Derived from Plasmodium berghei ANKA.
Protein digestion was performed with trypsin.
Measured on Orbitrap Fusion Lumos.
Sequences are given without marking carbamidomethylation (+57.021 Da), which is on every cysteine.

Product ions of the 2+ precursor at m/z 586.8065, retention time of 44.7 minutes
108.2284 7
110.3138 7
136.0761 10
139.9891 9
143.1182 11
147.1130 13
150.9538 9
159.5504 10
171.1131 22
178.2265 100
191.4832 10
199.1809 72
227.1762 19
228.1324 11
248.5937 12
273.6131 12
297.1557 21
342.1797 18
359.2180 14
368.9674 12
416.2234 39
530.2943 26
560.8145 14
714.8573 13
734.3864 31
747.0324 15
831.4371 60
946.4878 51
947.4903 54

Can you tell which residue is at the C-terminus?
Lysine, symbol K.

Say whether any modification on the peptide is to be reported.
None.

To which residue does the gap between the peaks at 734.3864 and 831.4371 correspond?
Delta = 97.0507; match: proline (P) (residue mass 97.0528).

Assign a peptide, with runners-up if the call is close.
LGGNPFGPAGTGK (prob. 0.99)

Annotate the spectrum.
831.4371 [y9], 416.2234 [y9++], 734.3864 [y8], 530.2943 [y6], 171.1131 [b2], 342.1797 [b4], 147.1130 [y1], 228.1324 [b3], 143.1182 [a2]

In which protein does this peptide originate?
Dynein heavy chain, putative (PBANKA_0214000, A0A509ADV1), residues 2037 to 2049.

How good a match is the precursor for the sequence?
Calculated m/z 586.8066 implies an error of -0.1 ppm.

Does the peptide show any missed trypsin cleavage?
Missed sites: 0.